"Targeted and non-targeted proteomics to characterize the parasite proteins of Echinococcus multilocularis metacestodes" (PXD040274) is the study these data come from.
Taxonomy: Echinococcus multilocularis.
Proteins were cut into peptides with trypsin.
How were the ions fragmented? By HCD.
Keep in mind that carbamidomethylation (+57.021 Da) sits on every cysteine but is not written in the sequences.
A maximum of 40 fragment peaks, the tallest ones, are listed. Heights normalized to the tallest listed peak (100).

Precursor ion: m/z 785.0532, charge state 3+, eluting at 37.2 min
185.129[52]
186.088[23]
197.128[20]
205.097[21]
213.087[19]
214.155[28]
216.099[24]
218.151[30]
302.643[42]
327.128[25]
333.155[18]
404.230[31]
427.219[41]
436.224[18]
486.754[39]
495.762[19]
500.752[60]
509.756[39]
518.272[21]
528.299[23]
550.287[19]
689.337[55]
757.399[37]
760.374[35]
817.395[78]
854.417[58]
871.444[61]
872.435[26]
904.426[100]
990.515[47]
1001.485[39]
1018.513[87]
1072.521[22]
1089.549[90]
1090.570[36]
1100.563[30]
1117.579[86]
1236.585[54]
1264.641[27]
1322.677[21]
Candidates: {"QLFRPDNFVFGQSGAGNNWAK": "50%", "QIFRPDNFVFGQSGAGNNWAK": "50%"}
These differ only by I and L, which have the same mass.
Ions assigned, taking the likeliest candidate: 186.088 is int GQ; 205.097 is int FG; 213.087 is int PD; 214.155 is a2; 216.099 is int QS; 218.151 is y2; 327.128 is int PDN; 333.155 is int FGQ; 404.230 is y3; 427.219 is b7-18(2+); 436.224 is b7(2+); 500.752 is b8-18(2+); 509.756 is b8(2+); 518.272 is y4; 528.299 is b4-17; 550.287 is b9-18(2+); 689.337 is y6; 757.399 is b6; 760.374 is y7; 817.395 is y8; 854.417 is b7-17; 871.444 is b7; 904.426 is y9; 990.515 is a8; 1001.485 is b8-17; 1018.513 is b8; 1100.563 is b9-17; 1117.579 is b9; 1236.585 is y12; 1264.641 is b10